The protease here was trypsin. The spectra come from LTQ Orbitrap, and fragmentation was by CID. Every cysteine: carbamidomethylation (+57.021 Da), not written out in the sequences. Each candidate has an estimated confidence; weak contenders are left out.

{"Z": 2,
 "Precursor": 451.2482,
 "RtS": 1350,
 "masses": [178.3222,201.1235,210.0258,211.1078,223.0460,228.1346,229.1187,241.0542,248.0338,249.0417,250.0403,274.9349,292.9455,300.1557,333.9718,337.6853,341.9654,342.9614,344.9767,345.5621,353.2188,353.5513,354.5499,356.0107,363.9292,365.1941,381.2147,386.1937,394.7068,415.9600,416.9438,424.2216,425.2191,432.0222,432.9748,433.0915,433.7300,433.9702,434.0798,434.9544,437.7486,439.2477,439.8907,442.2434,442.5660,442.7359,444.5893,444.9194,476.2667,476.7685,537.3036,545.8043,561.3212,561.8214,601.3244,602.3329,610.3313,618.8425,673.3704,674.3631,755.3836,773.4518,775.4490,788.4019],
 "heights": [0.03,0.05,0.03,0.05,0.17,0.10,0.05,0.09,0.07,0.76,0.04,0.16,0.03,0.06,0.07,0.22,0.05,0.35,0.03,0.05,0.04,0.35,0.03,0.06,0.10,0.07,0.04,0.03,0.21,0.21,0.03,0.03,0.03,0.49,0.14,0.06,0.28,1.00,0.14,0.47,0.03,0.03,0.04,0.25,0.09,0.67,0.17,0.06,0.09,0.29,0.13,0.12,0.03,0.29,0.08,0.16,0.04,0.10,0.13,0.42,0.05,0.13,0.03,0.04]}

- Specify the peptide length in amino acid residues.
  The peptide is 7 residues long.

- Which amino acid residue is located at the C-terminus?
  Lysine [K].

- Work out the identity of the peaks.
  {"y3": 424.2216, "y4": 537.3036, "y5": 674.3631, "y5++": 337.6853, "y6": 788.4019, "y6++": 394.7068, "b2": 228.1346, "b3": 365.1941, "b6": 755.3836, "y6-NH3++": 386.1937, "b2-NH3": 211.1078, "prec-H2O++": 442.2434, "prec-NH3++": 442.7359}

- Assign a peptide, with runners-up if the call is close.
  INHLNYK, probability 0.95